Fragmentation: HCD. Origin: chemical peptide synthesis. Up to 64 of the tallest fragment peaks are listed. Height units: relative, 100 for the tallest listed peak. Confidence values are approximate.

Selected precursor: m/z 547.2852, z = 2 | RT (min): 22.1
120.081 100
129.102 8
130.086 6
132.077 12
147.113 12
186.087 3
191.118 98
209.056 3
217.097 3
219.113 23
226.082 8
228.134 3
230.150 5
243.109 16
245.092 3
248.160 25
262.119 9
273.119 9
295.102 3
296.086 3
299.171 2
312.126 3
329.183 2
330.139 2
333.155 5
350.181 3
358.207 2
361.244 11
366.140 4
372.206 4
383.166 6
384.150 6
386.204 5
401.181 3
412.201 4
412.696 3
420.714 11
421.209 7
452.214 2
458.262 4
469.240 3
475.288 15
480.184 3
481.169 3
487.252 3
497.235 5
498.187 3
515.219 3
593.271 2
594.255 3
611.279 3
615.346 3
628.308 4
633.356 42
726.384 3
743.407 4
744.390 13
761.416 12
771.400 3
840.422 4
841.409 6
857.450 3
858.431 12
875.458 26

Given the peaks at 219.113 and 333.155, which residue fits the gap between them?
Spacing 114.042 -> asparagine (N), residue mass 114.043.

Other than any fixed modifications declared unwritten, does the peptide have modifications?
Modifications to report: none.

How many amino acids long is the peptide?
It contains 10 residues.

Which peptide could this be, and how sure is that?
AFNQSANLTK 0.99

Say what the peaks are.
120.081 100 immonium F
129.102 8 y1-H2O
130.086 6 y1-NH3
132.077 12 unknown
147.113 12 y1
186.087 3 int AN
191.118 98 a2
209.056 3 unknown
217.097 3 unknown
219.113 23 b2
226.082 8 unknown
228.134 3 int NL
230.150 5 y2-H2O
243.109 16 int NQ
245.092 3 unknown
248.160 25 y2
262.119 9 int FN
273.119 9 int SAN
295.102 3 unknown
296.086 3 unknown
299.171 2 int ANL
312.126 3 unknown
329.183 2 int NLT
330.139 2 int NQS
333.155 5 b3
350.181 3 unknown
358.207 2 unknown
361.244 11 y3
366.140 4 unknown
372.206 4 y7-H2O++
383.166 6 unknown
384.150 6 unknown
386.204 5 int SANL
401.181 3 int NQSA
412.201 4 unknown
412.696 3 unknown
420.714 11 unknown
421.209 7 unknown
452.214 2 unknown
458.262 4 y4-NH3
469.240 3 unknown
475.288 15 y4
480.184 3 unknown
481.169 3 unknown
487.252 3 unknown
497.235 5 unknown
498.187 3 unknown
515.219 3 unknown
593.271 2 unknown
594.255 3 unknown
611.279 3 unknown
615.346 3 y6-H2O
628.308 4 unknown
633.356 42 y6
726.384 3 unknown
743.407 4 y7-H2O
744.390 13 y7-NH3
761.416 12 y7
771.400 3 unknown
840.422 4 unknown
841.409 6 unknown
857.450 3 y8-H2O
858.431 12 y8-NH3
875.458 26 y8

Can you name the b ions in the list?
b2 and b3.

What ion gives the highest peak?
m/z 120.081 represents immonium F, namely the immonium ion of phenylalanine.

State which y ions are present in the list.
y1, y2, y3, y4, y6, y7 and y8.